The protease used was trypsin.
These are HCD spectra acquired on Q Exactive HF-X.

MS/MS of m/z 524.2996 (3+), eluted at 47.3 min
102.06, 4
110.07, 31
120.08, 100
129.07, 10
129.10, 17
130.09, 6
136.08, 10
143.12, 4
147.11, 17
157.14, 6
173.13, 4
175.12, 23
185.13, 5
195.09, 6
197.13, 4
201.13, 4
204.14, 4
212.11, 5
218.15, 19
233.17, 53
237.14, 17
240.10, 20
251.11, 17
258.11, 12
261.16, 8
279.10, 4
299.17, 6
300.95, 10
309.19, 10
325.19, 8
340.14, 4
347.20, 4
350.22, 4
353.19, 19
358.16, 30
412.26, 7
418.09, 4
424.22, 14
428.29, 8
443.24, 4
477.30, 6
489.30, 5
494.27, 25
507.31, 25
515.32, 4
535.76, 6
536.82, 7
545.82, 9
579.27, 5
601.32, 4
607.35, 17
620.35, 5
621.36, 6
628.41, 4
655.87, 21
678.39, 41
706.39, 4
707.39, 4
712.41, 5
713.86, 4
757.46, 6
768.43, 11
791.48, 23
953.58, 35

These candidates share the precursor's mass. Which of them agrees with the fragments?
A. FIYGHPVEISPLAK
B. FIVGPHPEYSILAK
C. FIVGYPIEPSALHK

It is A, FIYGHPVEISPLAK. Per candidate, the matched b and y ions number 13 for A, 5 for B and 4 for C.

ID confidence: firm, 99%
Explained peaks: immonium E at 102.06; immonium H at 110.07; immonium F at 120.08; y1-H2O at 129.10; y1-NH3 at 130.09; immonium Y at 136.08; y1 at 147.11; internal LA-CO at 157.14; internal LA at 185.13; internal GH at 195.09; internal PV at 197.13; y2-NH3 at 201.13; y2 at 218.15; a2 at 233.17; b2 at 261.16; internal YGH at 358.16; b3 at 424.22; y4 at 428.29; y9++ at 477.30; y5 at 515.32; y10-H2O++ at 536.82; y10++ at 545.82; y6 at 628.41; y12++ at 655.87; y13++ at 712.41; y7 at 757.46; y9 at 953.58